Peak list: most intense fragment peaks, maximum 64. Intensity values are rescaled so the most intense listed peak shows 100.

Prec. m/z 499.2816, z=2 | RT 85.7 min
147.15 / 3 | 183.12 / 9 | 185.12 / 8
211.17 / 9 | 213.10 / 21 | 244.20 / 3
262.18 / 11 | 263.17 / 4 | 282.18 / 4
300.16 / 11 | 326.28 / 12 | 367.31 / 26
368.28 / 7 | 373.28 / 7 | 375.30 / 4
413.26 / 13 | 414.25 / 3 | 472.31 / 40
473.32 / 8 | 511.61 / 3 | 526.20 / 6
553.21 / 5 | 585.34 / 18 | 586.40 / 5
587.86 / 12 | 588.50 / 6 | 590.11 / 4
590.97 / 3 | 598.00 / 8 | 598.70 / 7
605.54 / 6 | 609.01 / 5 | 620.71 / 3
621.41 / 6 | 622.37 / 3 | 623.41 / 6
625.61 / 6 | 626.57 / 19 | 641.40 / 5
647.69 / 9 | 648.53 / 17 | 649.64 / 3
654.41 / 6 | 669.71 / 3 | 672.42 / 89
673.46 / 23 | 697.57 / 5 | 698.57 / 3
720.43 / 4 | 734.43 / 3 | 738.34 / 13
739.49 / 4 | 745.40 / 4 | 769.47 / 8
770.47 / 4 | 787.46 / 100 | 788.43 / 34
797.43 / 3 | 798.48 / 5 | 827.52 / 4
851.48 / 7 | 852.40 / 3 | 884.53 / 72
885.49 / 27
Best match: IPDSLPLDK
How sure: 99%
Monoisotopic mass: 996.5492 Da
Cleavages seen: 8 of 8
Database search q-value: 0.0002
Protein: NADP-dependent alcohol dehydrogenase (adhA, Q6MPF5)
Protein positions: 145-153
Observed mass: 996.549 Da
Fragment assignments: y1 (147.15) | a2 (183.12) | b2 (211.17) | y2-18 (244.20) | y2 (262.18) | b3 (326.28) | y3 (375.30) | b4 (413.26) | b4 13C (414.25) | y4 (472.31) | y4 13C (473.32) | y5 (585.34) | y5 13C (586.40) | b6 (623.41) | y6-18 (654.41) | y6 (672.42) | y6 13C (673.46) | y7-18 (769.47) | y7 (787.46) | y7 13C (788.43) | b8 (851.48) | b8 13C (852.40) | y8 (884.53) | y8 13C (885.49)

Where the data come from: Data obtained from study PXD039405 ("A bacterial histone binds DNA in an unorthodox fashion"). The sample: organism: Bdellovibrio bacteriovorus; material: cells; extract: sucrose gradient top fraction (soluble cytosolic proteins); method: LTQ Orbitrap Velos, CID, 120 min stepped gradient. The protein sample was treated with trypsin for digestion. The spectra were recorded with CID fragmentation. Fragment tolerance: 0.5 m/z.